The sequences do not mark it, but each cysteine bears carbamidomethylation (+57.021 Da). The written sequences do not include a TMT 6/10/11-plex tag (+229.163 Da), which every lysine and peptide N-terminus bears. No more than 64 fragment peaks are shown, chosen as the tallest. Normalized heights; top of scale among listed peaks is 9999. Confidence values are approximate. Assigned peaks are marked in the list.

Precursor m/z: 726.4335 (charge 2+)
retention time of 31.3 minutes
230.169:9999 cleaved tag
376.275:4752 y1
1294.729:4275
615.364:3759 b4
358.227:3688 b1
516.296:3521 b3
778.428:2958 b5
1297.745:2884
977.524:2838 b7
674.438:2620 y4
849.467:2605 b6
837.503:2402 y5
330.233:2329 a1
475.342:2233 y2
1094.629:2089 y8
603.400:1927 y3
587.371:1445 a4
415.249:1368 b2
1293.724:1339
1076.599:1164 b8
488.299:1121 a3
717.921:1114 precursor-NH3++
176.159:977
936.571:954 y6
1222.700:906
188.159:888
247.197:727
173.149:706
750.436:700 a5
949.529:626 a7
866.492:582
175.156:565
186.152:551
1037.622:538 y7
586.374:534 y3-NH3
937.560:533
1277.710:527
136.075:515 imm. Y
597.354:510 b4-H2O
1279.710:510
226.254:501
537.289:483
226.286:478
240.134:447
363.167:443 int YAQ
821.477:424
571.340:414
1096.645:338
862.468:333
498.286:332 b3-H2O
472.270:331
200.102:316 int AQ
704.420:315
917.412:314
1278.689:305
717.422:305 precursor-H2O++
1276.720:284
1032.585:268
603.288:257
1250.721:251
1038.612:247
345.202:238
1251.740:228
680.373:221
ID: QGTVYAQVK
Reliability: 0.99
Mods: only the fixed ones
Explained intensity: 73%
Bond coverage: 8 of 8
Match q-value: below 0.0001
Protein's organism: Homo sapiens
Measured neutral mass: 1450.852 Da
Residues the ladder does not order: none

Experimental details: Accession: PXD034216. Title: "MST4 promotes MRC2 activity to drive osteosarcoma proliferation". Sample species: Homo sapiens. Experimental condition: strain: SaOS-2; material: osteosarcoma cells; tmt mix: MST4 overexpression and empty vector control, three replicates each. The peptides come from proteins digested with trypsin. Acquired on Orbitrap Fusion with HCD.